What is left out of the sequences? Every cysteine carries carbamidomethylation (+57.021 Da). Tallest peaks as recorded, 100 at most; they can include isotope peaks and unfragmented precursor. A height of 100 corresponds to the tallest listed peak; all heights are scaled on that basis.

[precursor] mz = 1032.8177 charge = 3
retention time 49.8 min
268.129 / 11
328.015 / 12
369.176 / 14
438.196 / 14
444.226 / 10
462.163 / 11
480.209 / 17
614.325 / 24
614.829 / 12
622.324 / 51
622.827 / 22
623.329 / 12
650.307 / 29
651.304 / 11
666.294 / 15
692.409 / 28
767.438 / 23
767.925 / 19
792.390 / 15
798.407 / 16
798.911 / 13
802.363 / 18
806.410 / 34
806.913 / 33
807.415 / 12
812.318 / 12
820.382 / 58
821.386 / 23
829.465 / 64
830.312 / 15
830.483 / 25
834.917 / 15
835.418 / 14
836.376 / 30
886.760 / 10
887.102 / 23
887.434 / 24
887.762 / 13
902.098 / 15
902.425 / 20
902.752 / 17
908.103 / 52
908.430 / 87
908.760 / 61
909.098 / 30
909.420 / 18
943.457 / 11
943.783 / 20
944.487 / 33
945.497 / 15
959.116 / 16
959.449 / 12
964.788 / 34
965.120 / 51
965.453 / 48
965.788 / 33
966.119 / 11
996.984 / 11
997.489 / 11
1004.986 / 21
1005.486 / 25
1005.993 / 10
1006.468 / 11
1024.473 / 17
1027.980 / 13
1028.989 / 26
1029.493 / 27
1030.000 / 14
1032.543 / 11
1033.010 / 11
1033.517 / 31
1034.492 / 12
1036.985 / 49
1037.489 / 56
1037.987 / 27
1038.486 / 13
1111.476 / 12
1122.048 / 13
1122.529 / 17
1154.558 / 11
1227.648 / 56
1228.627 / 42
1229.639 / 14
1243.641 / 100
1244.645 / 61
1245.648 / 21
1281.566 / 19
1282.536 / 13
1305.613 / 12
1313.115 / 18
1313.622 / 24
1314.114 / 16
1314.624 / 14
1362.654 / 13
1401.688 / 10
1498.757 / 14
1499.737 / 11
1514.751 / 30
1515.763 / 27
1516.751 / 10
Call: GFP[Oxidation]GPP[Oxidation]GPDGLP[Oxidation]GSM[Oxidation]GPP[Oxidation]GTP[Oxidation]SVDHGFLVTR (75%); or anything else (25%)
Precursor neutral mass: 3095.431 Da
What each peak is: y(6) (692.409), y(7) (829.465), y(8) (944.487), y(11) (1243.641), y(11)^2 (622.324), y(13) (1401.688), y(14) (1514.751), y(15)^2 (806.410), y(16)^2 (834.917), y(20)^2 (1036.985), y(22)^2 (1122.048), y(26)^2 (1313.115), y(29)^3 (964.788), b(11) (1024.473), b(14) (1281.566), y(20)-CH4SO^2 (1004.986), y(20)-H2O^2 (1027.980), b(11)-H2O (1006.468), internal P[Oxidation]GP (268.129), internal PP[Oxidation]GT (369.176), internal P[Oxidation]GPP[Oxidation]G (438.196), internal P[Oxidation]GSM[Oxidation]G (462.163), internal PP[Oxidation]GPD (480.209), y(11)^2 M+1 (622.827), y(11)^2 M+2 (623.329), y(15)^2 M+1 (806.913), y(15)^2 M+2 (807.415), y(16)^2 M+1 (835.418), y(8) M+1 (945.497), y(29)^3 M+1 (965.120), y(29)^3 M+2 (965.453), y(29)^3 M+3 (965.788), y(20)-CH4SO^2 M+1 (1005.486), y(20)-CH4SO^2 M+2 (1005.993), y(20)^2 M+1 (1037.489), y(20)^2 M+2 (1037.987), y(20)^2 M+3 (1038.486), y(11) M+1 (1244.645), y(11) M+2 (1245.648), y(26)^2 M+1 (1313.622), y(26)^2 M+2 (1314.114), y(26)^2 M+3 (1314.624), y(14) M+1 (1515.763)

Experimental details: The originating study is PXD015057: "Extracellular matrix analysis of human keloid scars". The sample comes from Homo sapiens. Sample conditions: material: dermis (de-epithelialized skin); extract: 0.5 M sodium chloride (loosely bound ECM fraction). The protease used was trypsin. Run on Q Exactive.